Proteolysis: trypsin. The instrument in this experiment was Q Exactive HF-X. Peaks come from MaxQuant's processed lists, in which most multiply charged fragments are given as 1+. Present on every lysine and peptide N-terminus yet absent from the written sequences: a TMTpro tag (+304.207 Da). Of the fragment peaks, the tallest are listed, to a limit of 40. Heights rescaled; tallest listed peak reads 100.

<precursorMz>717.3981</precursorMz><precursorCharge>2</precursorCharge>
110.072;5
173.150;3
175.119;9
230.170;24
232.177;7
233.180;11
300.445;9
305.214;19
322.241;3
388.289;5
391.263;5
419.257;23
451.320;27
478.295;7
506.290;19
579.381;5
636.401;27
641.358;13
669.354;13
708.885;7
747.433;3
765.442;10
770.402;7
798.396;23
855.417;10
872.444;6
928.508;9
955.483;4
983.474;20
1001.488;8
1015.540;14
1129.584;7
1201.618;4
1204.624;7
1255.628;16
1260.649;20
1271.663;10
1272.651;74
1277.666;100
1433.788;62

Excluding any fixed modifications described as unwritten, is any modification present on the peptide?
No modification to report.

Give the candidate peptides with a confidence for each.
NSYEGQK - 99%

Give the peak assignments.
- cleaved tag, 305.214
- a1, 391.263
- b1, 419.257
- y1, 451.320
- a2, 478.295
- b2, 506.290
- y2, 579.381
- y3, 636.401
- a3, 641.358
- b3, 669.354
- p-NH3(2+), 708.885
- y4-H2O, 747.433
- y4, 765.442
- a4, 770.402
- b4, 798.396
- b5, 855.417
- y5, 928.508
- a6, 955.483
- b6, 983.474
- y6, 1015.540
- p, 1433.788

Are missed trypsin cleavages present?
No missed cleavages.

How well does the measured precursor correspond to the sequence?
The error is +0.6 ppm relative to the theoretical m/z of 717.3976.

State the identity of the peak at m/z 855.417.
Peak m/z 855.417 -> b5: the first 5 residues (NSYEG), charge 1+.

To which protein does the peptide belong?
Trimethyllysine dioxygenase, mitochondrial (TMLHE, Q9NVH6), residues 136 to 142.